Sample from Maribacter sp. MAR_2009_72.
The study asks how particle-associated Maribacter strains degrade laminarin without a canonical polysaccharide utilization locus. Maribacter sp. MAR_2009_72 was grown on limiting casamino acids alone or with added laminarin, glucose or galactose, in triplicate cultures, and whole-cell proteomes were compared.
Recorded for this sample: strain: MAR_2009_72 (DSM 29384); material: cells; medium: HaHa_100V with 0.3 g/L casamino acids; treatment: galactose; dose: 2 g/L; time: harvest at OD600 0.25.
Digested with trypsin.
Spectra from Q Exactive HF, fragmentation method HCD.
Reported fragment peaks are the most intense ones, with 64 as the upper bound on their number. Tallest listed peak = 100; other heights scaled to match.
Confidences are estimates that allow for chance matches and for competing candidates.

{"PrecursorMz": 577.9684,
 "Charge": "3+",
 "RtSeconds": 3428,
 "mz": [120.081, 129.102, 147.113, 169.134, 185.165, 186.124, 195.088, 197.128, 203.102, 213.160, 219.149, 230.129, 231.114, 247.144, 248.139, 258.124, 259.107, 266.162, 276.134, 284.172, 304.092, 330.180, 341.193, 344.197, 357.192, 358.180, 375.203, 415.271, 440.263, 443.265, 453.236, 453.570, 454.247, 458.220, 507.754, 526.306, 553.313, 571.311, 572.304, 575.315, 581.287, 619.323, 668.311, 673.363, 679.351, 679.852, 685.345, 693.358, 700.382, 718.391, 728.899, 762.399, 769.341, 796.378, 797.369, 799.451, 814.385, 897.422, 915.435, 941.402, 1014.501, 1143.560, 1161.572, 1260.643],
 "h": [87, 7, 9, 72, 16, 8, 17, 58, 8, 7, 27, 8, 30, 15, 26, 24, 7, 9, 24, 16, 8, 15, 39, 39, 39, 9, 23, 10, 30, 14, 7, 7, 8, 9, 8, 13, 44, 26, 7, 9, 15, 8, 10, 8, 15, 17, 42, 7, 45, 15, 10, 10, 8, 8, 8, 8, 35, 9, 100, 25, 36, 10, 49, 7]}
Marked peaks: [(147.113, "y1+ +K"), (284.172, "y2+ +H"), (341.193, "y3+ +G"), (440.263, "y4+ +V"), (685.345, "y6+ +NM"), (814.385, "y7+ +E"), (915.435, "y8+ +T"), (458.220, "y8++"), (1014.501, "y9+ +V"), (507.754, "y9++"), (581.287, "y10++ +F"), (1260.643, "y11+ +V"), (679.351, "y12++ +P"), (453.236, "y12+++"), (276.134, "b2+ +QF"), (375.203, "b3+ +V"), (718.391, "b6+ +PVF"), (129.102, "y1-H2O+"), (266.162, "y2-H2O+"), (668.311, "y6-NH3+"), (796.378, "y7-H2O+"), (797.369, "y7-NH3+"), (897.422, "y8-H2O+"), (1143.560, "y10-H2O+"), (258.124, "b2-H2O+"), (259.107, "b2-NH3+"), (357.192, "b3-H2O+"), (358.180, "b3-NH3+"), (454.247, "b4-H2O+"), (553.313, "b5-H2O+"), (700.382, "b6-H2O+"), (799.451, "b7-H2O+"), (248.139, "a2+"), (169.134, "int. VP-CO"), (195.088, "int. GH"), (197.128, "int. VP"), (219.149, "int. FV-CO"), (231.114, "int. MV"), (247.144, "int. FV"), (344.197, "int. FVP"), (443.265, "int. FVPV"), (120.081, "imm(F)"), (453.570, "y12+++ 13C"), (679.852, "y12++ 13C")]
Possible identities:
* QFVPVFVTENMVGHK [99%]
PTMs: none; Elemental formula: C80H122N20O21S; Theoretical neutral mass: 1730.8814 Da; Matched intensity: 81%; Residues whose order the peaks leave open: Q1-F2, N10-M11